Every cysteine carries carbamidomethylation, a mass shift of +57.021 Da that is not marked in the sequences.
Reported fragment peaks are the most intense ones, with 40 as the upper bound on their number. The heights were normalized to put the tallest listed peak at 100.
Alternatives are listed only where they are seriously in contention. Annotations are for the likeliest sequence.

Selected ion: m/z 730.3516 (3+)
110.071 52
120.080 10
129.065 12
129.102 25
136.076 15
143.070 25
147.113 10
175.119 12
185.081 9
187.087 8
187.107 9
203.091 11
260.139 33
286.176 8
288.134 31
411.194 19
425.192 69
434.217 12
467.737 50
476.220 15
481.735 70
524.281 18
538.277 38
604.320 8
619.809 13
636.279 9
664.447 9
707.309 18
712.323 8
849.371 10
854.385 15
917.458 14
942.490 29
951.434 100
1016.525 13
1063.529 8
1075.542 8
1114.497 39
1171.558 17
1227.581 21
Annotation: 175.12 [y1] | 434.22 [y3] | 636.28 [y5] | 707.31 [y6] | 854.39 [y7] | 951.43 [y8] | 476.22 [y8++] | 1114.50 [y9] | 1227.58 [y10] | 712.32 [b6] | 849.37 [b7] | 425.19 [b7++] | 481.74 [b8++] | 1075.54 [b9] | 538.28 [b9++] | 619.81 [b10++] | 110.07 [H immonium] | 120.08 [F immonium] | 136.08 [Y immonium]
Assignment: HKQCTGHIIYPFASDCVR (prob. 99%)
From protein: Protein PROCA1 (PROCA1, Q8NCQ7) | Protein positions: 71-88 | Species: Homo sapiens | Precursor neutral mass: 2188.033 Da | Order not shown by the fragments: H1-G6, S14-D15, C16-V17

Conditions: Sample: Homo sapiens. Recorded for this sample: material: ejaculated spermatozoa. enzyme=trypsin. Fragmented using HCD.